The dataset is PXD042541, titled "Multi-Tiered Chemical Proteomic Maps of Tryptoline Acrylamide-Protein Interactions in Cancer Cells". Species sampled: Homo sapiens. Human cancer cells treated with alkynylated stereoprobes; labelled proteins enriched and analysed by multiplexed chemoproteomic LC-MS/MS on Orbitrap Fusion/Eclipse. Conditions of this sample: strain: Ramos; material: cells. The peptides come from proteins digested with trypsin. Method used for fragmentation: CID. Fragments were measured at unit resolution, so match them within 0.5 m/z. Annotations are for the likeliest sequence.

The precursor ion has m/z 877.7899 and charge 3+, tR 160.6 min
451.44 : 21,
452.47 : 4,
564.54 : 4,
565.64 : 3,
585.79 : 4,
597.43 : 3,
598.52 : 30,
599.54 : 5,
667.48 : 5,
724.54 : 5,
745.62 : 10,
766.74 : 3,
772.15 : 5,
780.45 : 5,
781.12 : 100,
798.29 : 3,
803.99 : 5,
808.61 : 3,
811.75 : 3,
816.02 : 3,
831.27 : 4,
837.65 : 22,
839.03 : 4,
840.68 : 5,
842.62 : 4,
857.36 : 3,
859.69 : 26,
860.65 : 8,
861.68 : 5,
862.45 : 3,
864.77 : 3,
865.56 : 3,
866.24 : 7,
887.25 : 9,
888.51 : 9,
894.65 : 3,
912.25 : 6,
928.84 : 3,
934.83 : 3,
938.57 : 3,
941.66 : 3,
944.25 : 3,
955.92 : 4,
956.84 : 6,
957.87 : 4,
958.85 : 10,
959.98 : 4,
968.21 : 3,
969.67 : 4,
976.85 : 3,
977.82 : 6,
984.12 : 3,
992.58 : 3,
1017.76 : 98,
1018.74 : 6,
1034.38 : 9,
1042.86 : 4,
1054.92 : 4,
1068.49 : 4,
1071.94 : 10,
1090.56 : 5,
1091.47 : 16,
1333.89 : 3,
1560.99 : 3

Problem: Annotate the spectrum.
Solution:
451.44	y1
598.52	y2
745.62	y3
859.69	y4
958.85	y5
1071.94	y6
894.65	b5
667.48	b8^2
724.54	b9^2
1560.99	b10
781.12	b10^2
837.65	b11^2
887.25	b12^2
944.25	b13^2
1017.76	b14^2
1091.47	b15^2
842.62	y4-NH3
941.66	y5-NH3
452.47	y1 M+1
599.54	y2 M+1
860.65	y4 M+1
959.98	y5 M+1

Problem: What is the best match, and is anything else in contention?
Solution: [TMTpro]-ETTEEM[Oxidation]EYNILVNFFK[TMTpro]
Est. probability: 99%

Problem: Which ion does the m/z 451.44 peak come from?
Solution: For m/z 451.44, the assignment is y1: the last residue (K), charge 1+.

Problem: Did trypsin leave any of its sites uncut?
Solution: There are none.

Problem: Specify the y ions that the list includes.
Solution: y1, y2, y3, y4, y5 and y6.